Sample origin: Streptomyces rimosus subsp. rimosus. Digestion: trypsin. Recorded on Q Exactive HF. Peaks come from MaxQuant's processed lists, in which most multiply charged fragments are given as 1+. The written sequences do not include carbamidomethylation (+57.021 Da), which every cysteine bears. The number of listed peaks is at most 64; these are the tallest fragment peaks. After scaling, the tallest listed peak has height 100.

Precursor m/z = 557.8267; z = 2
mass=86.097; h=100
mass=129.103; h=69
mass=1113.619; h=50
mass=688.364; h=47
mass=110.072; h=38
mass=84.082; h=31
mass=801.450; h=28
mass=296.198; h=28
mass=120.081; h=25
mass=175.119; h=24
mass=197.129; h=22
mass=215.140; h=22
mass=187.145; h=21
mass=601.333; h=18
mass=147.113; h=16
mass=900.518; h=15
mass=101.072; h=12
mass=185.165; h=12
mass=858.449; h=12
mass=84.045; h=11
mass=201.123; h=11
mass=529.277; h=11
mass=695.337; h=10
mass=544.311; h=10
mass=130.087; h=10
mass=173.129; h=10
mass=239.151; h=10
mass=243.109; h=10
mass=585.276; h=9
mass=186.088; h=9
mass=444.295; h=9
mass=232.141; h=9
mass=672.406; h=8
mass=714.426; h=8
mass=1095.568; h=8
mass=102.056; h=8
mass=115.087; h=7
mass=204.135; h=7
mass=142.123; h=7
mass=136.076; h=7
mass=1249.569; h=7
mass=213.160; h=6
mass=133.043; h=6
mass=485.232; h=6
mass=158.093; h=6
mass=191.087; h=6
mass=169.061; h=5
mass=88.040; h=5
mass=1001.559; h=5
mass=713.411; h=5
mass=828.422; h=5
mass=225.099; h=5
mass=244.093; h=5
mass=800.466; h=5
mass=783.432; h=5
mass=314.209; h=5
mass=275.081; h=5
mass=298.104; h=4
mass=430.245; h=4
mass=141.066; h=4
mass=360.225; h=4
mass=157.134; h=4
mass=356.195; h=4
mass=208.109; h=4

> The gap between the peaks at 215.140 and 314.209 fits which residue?
Gap of 99.069 observed, consistent with residue mass 99.068 for valine (V).

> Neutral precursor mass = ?
1113.639 Da, found by subtracting 1.00728 from the m/z and multiplying the difference by 2.

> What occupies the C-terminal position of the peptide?
K = lysine.

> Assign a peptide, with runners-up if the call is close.
* LTVLSGPSGVGK, firm, 99%

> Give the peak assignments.
147.113 y_1; 204.135 y_2; 360.225 y_4; 544.311 y_6; 601.333 y_7; 688.364 y_8; 801.450 y_9; 900.518 y_10; 1001.559 y_11; 215.140 b_2; 314.209 b_3; 129.103 y_1-H2O; 130.087 y_1-NH3; 783.432 y_9-H2O; 197.129 b_2-H2O; 296.198 b_3-H2O; 187.145 a_2; 173.129 internal TV-CO; 185.165 internal VL-CO; 201.123 internal TV; 213.160 internal VL; 84.082 K-NH3 immonium; 86.097 L/I immonium

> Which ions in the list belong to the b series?
b2 and b3.

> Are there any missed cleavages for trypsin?
No missed cleavages.

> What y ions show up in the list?
y1, y2, y4, y6, y7, y8, y9, y10 and y11.

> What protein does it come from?
Guanylate kinase (gmk, A0ABY3ZAW0), residues 19 to 30.